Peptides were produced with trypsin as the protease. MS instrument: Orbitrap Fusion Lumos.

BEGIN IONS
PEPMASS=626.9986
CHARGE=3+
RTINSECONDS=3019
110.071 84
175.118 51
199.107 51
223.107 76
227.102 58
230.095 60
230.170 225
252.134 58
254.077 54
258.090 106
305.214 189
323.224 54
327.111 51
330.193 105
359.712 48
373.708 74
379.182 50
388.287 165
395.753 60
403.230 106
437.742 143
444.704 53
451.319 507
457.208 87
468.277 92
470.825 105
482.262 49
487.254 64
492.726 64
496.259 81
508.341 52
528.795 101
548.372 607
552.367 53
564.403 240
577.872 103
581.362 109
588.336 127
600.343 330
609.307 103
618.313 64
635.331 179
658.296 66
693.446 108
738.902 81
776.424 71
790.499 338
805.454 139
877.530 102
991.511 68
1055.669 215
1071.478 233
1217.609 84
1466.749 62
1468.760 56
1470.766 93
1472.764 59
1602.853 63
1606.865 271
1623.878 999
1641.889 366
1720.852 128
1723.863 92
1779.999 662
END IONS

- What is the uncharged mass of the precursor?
  The neutral mass is 1877.974 Da, from (m/z − 1.00728) × 3.

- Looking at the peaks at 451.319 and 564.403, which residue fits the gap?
  gap=113.084; residue=leucine or isoleucine (L/I); residue mass=113.084

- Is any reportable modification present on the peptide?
  Yes, the peptide has a TMTpro tag on the N-terminus, phosphorylation on S3 and a TMTpro tag on K11.

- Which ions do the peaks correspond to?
  tag ion: 305.214
b3-H3PO4++: 330.193
b4-H3PO4++: 373.708
b3++: 379.182
y4++: 395.753
y1: 451.319
b5-H2O++: 457.208
b6-H2O++: 492.726
b7-H3PO4++: 496.259
y2: 564.403
b9-H3PO4++: 609.307
b9++: 658.296
y3: 693.446
y4: 790.499
y5: 877.530
b7-H3PO4: 991.511
b7-H2O: 1071.478
b9-H3PO4: 1217.609

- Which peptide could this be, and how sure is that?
  (tmtpro)-ERS(ph)SSASPELK(tmtpro)
Posterior probability: 98%
Alternative assignments: none in contention

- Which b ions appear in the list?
  b3 and b9.

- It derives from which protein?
  Serine/arginine repetitive matrix protein 2 (Srrm2, Q8BTI8), residues 1374 to 1384.

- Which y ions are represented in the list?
  y1, y2, y3, y4 and y5.

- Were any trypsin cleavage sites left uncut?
  1, located after R2.